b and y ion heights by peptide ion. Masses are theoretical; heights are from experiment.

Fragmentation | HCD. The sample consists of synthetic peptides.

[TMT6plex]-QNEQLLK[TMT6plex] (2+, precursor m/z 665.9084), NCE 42
1. 376.276: 100 y1
2. 729.373: 61 b4
3. 601.314: 46 b3
4. 489.360: 42 y2
5. 358.229: 41 b1
6. 842.457: 36 b5
7. 472.272: 30 b2
8. 602.444: 21 y3
9. 955.541: 16 b6
10. 730.502: 15 y4
11. 973.588: 15 y6

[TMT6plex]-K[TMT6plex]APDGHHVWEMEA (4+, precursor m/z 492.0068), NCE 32
1. 539.296: 100 b10^3+
2. 532.816: 50 b6^2+
3. 401.233: 47 b7^3+
4. 434.256: 36 b8^3+
5. 601.346: 36 b7^2+
6. 496.282: 24 b9^3+
7. 650.880: 23 b8^2+
8. 435.776: 18 b4^2+
9. 582.977: 16 b11^3+
10. 625.991: 5 b12^3+
11. 743.920: 4 b9^2+
12. 464.287: 3 b5^2+
13. 808.441: 3 b10^2+
14. 219.098: 2 y2
15. 294.218: 2 b1^2+
16. 329.736: 2 b2^2+
17. 1064.625: 2 b6
18. 355.547: 1 b6^3+
19. 870.545: 1 b4

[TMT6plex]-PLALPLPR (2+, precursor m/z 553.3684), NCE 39
1. 624.428: 100 b4
2. 511.344: 66 b3
3. 482.309: 33 y4
4. 834.565: 31 b6
5. 175.119: 30 y1
6. 272.172: 27 y2
7. 440.307: 26 b2
8. 666.430: 21 y6
9. 595.393: 14 y5
10. 779.514: 11 y7
11. 721.481: 9 b5
12. 327.223: 2 b1
13. 385.256: 2 y3

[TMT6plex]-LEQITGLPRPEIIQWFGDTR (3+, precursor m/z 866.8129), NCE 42
1. 276.167: 100 y2
2. 600.355: 17 b3
3. 175.119: 16 y1
4. 472.297: 13 b2
5. 343.254: 11 b1
6. 871.509: 11 b6
7. 984.593: 7 b7
8. 713.440: 6 b4
9. 732.425: 6 b11^2+
10. 788.967: 4 b12^2+
11. 814.487: 4 b5
12. 909.538: 4 b14^2+
13. 1361.685: 4 y11
14. 619.377: 3 b9^2+
15. 781.363: 3 y6
16. 845.509: 3 b13^2+
17. 595.283: 2 y5
18. 1022.505: 2 y8
19. 1135.589: 2 y9
20. 1162.136: 2 b18^2+
21. 391.194: 1 y3
22. 448.215: 1 y4
23. 807.923: 1 y13^2+